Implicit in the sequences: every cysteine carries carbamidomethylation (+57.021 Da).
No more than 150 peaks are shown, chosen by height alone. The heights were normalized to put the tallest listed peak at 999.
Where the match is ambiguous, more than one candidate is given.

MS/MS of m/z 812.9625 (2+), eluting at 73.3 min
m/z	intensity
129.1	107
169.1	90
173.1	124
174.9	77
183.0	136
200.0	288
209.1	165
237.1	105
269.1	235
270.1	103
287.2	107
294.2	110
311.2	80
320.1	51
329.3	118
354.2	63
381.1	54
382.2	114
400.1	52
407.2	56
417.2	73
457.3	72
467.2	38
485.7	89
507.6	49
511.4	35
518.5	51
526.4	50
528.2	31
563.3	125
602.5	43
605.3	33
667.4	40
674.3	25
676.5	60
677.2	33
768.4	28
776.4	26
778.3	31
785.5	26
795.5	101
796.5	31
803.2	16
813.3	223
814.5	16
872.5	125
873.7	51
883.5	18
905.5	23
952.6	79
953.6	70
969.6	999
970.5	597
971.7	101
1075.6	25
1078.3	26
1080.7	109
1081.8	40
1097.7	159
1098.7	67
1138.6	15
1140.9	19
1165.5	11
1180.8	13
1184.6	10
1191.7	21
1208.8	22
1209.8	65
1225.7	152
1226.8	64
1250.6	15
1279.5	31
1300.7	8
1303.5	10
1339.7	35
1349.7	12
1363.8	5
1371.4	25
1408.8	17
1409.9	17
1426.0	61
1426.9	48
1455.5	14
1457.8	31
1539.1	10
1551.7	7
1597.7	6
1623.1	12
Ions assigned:
y(4) 563.3
y(5) +L 676.5
y(7) +PV 872.5
y(8) +P 969.6
y(8)^2+ 485.7
y(9) +Q 1097.7
y(10) +Q 1225.7
b(2) +AQ 200.0
b(3) +S 287.2
b(4) +L 400.1
b(5) +Q 528.2
y(8)-NH3 952.6
y(13)-H2O^2+ 768.4
b(2)-NH3 183.0
b(3)-H2O 269.1
b(4)-H2O 382.2
b(11)-H2O 1191.7
y(7) 13C 873.7
y(8) 13C 970.5
y(9) 13C 1098.7
y(10) 13C 1226.8
What it could be:
* AQSLQQPPVLFIQR (99%)
Mods: none
Elemental formula: C74H121N21O20
Calculated mass: 1623.9097 Da
Precursor mass error: +0.5 ppm
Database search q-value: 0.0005
From protein: Serine protease HTRA1A (htra1a, Q6GMI0)
Protein positions: 137-150

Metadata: The sample was taken from Danio rerio. Protease for the digest: trypsin. Mass spectrometer LTQ Orbitrap, fragmentation HCD. Expect fragment mass errors of up to 0.5 m/z.